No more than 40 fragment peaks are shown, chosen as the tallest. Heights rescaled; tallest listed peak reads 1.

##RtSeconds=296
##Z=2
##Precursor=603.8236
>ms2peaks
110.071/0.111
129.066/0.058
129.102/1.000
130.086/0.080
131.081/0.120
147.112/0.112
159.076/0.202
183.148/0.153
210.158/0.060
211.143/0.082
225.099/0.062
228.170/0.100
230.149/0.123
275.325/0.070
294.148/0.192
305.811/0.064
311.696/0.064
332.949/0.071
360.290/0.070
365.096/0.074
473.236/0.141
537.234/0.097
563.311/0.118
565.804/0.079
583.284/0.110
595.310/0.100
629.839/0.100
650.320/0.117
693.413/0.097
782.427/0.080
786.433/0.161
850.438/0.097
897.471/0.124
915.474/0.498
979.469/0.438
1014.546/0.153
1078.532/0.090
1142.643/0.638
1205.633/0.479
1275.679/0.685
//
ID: KVESLLNEM[+15.9949]K
Reliability: 0.99
Modifications: oxidation on M9
Calculated monoisotopic mass: 1205.6326 Da
Precursor mass error: +0.1 ppm
Matched intensity: 50%
Backbone bonds with an ion: 7 of 9
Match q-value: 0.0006
Precursor neutral mass: 1205.633 Da
Explained peaks: 147.112 (y_1), 294.148 (y_2), 537.234 (y_4), 650.320 (y_5), 850.438 (y_7), 979.469 (y_8), 1078.532 (y_9), 228.170 (b_2), 129.102 (y_1-H2O), 130.086 (y_1-NH3), 230.149 (y_2-CH4SO), 473.236 (y_4-CH4SO), 786.433 (y_7-CH4SO), 915.474 (y_8-CH4SO), 1014.546 (y_9-CH4SO), 210.158 (b_2-H2O), 211.143 (b_2-NH3), 595.310 (prec-NH3^2+)

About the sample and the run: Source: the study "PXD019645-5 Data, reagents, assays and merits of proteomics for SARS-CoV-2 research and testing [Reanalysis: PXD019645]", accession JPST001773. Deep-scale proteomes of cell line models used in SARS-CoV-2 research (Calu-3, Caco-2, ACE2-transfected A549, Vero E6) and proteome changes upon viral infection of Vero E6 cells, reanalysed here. For digestion, trypsin was used. The instrument was Orbitrap Fusion Lumos.